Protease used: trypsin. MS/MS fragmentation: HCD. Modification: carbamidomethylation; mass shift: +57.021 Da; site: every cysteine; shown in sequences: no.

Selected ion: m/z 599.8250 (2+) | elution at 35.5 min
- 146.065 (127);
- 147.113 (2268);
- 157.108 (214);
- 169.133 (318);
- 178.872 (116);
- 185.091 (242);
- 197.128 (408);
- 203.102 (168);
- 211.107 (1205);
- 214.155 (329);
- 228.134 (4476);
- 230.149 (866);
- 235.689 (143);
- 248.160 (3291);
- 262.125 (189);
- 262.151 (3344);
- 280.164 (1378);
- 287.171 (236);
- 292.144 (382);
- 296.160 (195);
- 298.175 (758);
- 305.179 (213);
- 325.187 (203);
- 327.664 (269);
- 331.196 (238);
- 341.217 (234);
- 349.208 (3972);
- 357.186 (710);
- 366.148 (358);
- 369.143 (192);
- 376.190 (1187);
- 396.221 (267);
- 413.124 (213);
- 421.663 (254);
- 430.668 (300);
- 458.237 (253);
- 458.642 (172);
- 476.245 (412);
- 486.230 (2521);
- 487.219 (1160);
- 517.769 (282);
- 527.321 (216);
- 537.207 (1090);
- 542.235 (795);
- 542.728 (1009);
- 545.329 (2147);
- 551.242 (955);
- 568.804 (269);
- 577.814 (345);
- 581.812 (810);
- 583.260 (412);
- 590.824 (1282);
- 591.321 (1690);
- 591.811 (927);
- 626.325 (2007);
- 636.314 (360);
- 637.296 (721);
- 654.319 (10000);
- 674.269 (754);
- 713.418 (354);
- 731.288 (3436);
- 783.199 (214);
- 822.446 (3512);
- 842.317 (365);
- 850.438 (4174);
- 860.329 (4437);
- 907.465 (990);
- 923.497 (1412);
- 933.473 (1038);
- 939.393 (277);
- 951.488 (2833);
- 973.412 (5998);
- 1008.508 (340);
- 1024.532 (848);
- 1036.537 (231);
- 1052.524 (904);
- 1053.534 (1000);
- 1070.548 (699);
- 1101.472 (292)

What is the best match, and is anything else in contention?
{"RAEEPAPVTTK": "near certain, 99%"}

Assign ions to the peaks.
147.113 -> y1; 248.160 -> y2; 349.208 -> y3; 545.329 -> y5; 713.418 -> y7; 357.186 -> b3; 486.230 -> b4; 292.144 -> b5^2; 654.319 -> b6; 327.664 -> b6^2; 376.190 -> b7^2; 850.438 -> b8; 951.488 -> b9; 476.245 -> b9^2; 230.149 -> y2-H2O; 331.196 -> y3-H2O; 527.321 -> y5-H2O; 1024.532 -> y10-H2O; 636.314 -> b6-H2O; 637.296 -> b6-NH3; 933.473 -> b9-H2O; 517.769 -> b10-H2O^2; 458.237 -> a4; 626.325 -> a6; 822.446 -> a8; 923.497 -> a9; 590.824 -> p-H2O^2; 169.133 -> int PV-CO; 185.091 -> int TT-H2O; 197.128 -> int PV; 203.102 -> int TT; 280.164 -> int PVT-H2O; 298.175 -> int PVT; 591.321 -> p-H2O^2 isotope
Probable co-eluting peptide: VQIEGHCDSR [z=2] - 228.134 -> b2; 262.151 -> y2; 341.217 -> b3; 537.207 -> y4; 674.269 -> y5; 731.288 -> y6; 860.329 -> y7; 939.393 -> b8; 973.412 -> y8; 1101.472 -> y9